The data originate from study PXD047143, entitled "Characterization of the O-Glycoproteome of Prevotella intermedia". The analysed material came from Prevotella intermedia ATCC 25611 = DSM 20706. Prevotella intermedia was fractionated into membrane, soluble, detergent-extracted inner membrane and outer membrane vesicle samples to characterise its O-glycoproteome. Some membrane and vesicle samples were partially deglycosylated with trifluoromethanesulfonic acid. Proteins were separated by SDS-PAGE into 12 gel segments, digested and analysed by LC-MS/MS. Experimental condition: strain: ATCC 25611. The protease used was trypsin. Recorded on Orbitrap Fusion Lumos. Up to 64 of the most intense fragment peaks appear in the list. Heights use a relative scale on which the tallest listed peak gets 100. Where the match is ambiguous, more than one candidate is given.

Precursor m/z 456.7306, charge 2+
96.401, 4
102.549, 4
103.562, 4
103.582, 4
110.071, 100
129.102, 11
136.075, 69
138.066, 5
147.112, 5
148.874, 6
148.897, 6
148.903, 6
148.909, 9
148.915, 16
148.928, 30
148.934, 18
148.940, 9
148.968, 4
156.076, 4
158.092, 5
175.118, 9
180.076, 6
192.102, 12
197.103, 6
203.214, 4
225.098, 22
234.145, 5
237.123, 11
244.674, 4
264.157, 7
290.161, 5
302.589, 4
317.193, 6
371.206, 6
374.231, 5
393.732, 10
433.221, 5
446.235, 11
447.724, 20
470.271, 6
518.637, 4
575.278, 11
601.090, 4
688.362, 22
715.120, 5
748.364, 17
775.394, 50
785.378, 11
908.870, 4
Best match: HSLEEAAR (confidence 99%)
Modified residues: none
Elemental formula: C37H61N13O14
Theoretical neutral mass: 911.4461 Da
Error: +0.6 ppm
Intensity explained: 43%
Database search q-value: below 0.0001
Taxon: Prevotella intermedia
Precursor neutral mass: 911.447 Da
Stretches of unproven order: none
Peak labels:
96.401, 4 [unassigned]
102.549, 4 [unassigned]
103.562, 4 [unassigned]
103.582, 4 [unassigned]
110.071, 100 [Imm-H]
129.102, 11 [unassigned]
136.075, 69 [unassigned]
138.066, 5 [unassigned]
147.112, 5 [unassigned]
148.874, 6 [unassigned]
148.897, 6 [unassigned]
148.903, 6 [unassigned]
148.909, 9 [unassigned]
148.915, 16 [unassigned]
148.928, 30 [unassigned]
148.934, 18 [unassigned]
148.940, 9 [unassigned]
148.968, 4 [unassigned]
156.076, 4 [unassigned]
158.092, 5 [y1-NH3]
175.118, 9 [y1]
180.076, 6 [unassigned]
192.102, 12 [unassigned]
197.103, 6 [a2]
203.214, 4 [unassigned]
225.098, 22 [b2]
234.145, 5 [unassigned]
237.123, 11 [unassigned]
244.674, 4 [unassigned]
264.157, 7 [unassigned]
290.161, 5 [unassigned]
302.589, 4 [unassigned]
317.193, 6 [y3]
371.206, 6 [unassigned]
374.231, 5 [unassigned]
393.732, 10 [unassigned]
433.221, 5 [unassigned]
446.235, 11 [y4]
447.724, 20 [precursor-H2O++]
470.271, 6 [unassigned]
518.637, 4 [unassigned]
575.278, 11 [y5]
601.090, 4 [unassigned]
688.362, 22 [y6]
715.120, 5 [unassigned]
748.364, 17 [unassigned]
775.394, 50 [y7]
785.378, 11 [unassigned]
908.870, 4 [unassigned]